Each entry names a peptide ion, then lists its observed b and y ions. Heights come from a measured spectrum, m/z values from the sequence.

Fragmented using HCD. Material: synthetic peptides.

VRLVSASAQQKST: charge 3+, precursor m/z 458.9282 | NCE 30
120.07: 60 [y1]
207.10: 12 [y2]
256.18: 5 [b2]
278.18: 14 [b5 2+]
296.16: 11 [y5 2+]
313.70: 6 [b6 2+]
331.68: 6 [y6 2+]
335.19: 37 [y3]
357.22: 6 [b7 2+]
369.26: 18 [b3]
463.25: 38 [y4]
468.33: 42 [b4]
555.36: 52 [b5]
591.31: 42 [y5]
626.40: 100 [b6]
628.36: 20 [b12 2+]
662.35: 29 [y6]
713.43: 72 [b7]
749.38: 18 [y7]
784.47: 32 [b8]
912.53: 14 [b9]
1040.58: 11 [b10]

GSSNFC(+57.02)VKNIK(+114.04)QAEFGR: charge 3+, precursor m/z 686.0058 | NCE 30
145.06: 14 [b2]
175.12: 9 [y1]
232.14: 12 [y2]
346.14: 8 [b4]
354.18: 4 [y6 2+]
379.21: 32 [y3]
475.25: 22 [y7 2+]
493.20: 10 [b5]
508.25: 28 [y4]
531.79: 9 [y8 2+]
579.29: 78 [y5]
588.81: 6 [y9 2+]
652.86: 56 [y10 2+]
653.23: 4 [b6]
675.34: 4 [b11 2+]
702.39: 33 [y11 2+]
707.35: 100 [y6]
752.30: 5 [b7]
774.88: 5 [b13 2+]
782.41: 90 [y12 2+]
839.40: 4 [b14 2+]
855.94: 64 [y13 2+]
912.96: 29 [y14 2+]
949.48: 45 [y7]
956.48: 21 [y15 2+]
994.44: 9 [b9]
1062.57: 12 [y8]
1107.53: 12 [b10]
1176.61: 20 [y9]
1304.71: 6 [y10]

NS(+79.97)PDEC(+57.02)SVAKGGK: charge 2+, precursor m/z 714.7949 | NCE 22
204.13: 3 [y2]
261.16: 21 [y3]
282.05: 19 [b2]
389.25: 9 [y4]
460.29: 10 [y5]
494.13: 13 [b4]
559.36: 3 [y6]
574.27: 100 [y11 2+]
623.17: 8 [b5]
646.39: 6 [y7]
806.42: 10 [y8]
935.46: 15 [y9]
1040.34: 3 [b9]
1147.54: 19 [y11]
1168.43: 5 [b10]
1225.46: 2 [b11]

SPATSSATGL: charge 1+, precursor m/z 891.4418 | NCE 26
185.09: 8 [b2]
256.13: 15 [b3]
290.17: 12 [y3]
357.18: 60 [b4]
361.21: 6 [y4]
444.21: 40 [b5]
531.24: 38 [b6]
535.27: 17 [y6]
602.28: 96 [b7]
636.32: 31 [y7]
703.33: 100 [b8]
707.36: 7 [y8]
760.35: 43 [b9]
804.41: 12 [y9]